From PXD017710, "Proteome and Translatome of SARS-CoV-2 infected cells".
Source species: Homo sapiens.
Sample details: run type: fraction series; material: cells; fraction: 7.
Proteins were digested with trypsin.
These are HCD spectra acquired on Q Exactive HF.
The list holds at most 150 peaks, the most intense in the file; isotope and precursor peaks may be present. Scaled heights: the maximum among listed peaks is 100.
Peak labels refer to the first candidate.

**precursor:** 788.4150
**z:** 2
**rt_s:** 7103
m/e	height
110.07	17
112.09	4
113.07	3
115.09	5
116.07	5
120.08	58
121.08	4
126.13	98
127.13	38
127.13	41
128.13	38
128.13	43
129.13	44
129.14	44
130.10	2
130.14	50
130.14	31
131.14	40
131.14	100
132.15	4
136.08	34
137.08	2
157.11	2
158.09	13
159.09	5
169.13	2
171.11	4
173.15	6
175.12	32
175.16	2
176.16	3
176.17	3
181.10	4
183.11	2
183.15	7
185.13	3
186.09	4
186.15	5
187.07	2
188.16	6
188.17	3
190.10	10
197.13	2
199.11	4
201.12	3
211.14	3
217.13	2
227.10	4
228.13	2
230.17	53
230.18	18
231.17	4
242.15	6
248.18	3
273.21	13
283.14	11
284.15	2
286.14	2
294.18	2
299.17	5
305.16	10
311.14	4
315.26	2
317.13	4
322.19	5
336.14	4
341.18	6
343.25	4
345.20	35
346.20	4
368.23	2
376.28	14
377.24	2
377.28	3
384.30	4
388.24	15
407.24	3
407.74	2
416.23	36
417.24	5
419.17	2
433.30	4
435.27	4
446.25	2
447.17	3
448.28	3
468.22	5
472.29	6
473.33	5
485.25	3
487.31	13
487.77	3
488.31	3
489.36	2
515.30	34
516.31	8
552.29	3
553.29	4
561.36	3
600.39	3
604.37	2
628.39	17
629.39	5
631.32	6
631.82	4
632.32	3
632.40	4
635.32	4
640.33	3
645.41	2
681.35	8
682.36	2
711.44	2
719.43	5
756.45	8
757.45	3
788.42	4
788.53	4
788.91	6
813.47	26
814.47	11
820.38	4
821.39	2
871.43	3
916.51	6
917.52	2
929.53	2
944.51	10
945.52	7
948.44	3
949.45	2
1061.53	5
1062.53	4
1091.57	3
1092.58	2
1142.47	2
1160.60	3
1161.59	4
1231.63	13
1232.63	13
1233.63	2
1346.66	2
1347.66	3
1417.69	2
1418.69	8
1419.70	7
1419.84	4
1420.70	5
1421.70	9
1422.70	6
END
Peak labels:
131.14  tag reporter
126.13  tag reporter
120.08  F immonium
230.17  intact tag
130.14  tag reporter
129.14  tag reporter
129.13  tag reporter
128.13  tag reporter
127.13  tag reporter
131.14  tag reporter
128.13  tag reporter
127.13  tag reporter
416.23  b2+
345.20  b1+
515.30  b3+
136.08  Y immonium
175.12  y1+
130.14  tag reporter
813.47  b6+
628.39  b4+
388.24  a2+
158.09  y1-NH3+
1232.63  y10+ iso1
1231.63  y10+
487.31  a3+
814.47  b6+ iso1
283.14  internal-FY-CO
305.16  y2-NH3+
944.51  b7+
516.31  b3+ iso1
756.45  b5+
945.52  b7+ iso1
242.15  internal-LQ
916.51  a7+
788.91  parent++ iso1
1061.53  y8+
629.39  b4+ iso1
322.19  y2+
299.17  internal-LQG
417.24  b2+ iso1
468.22  y3-NH3+
231.17  intact tag iso1
186.09  internal-QG
788.42  parent++
820.38  y6+
311.14  internal-FY
112.09  R-NH3 immonium
1062.53  y8+ iso1
336.14  internal-GMF
171.11  internal-AV
346.20  b1+ iso1
132.15  tag reporter iso1
121.08  F immonium iso1
317.13  internal-QGM
948.44  y7+
600.39  a4+
485.25  y3+
757.45  b5+ iso1
1091.57  b8+
1160.60  y9+
488.31  a3+ iso1
949.45  y7+ iso1
157.11  y1-H2O+
917.52  a7+ iso1
284.15  internal-FY-CO iso1
1233.63  y10+ iso2
1092.58  b8+ iso1
821.39  y6+ iso1
137.08  Y immonium iso1
Ranked matches:
* [TMT6plex]-DAVLQGMFYFR	0.99
Chemical formula: C71[13C]4H111N16[15N]O18S
Monoisotopic mass: 1574.8118 Da
Mass error: +2.3 ppm
Matched intensity: 77%
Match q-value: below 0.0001
Neutral mass: 1574.815 Da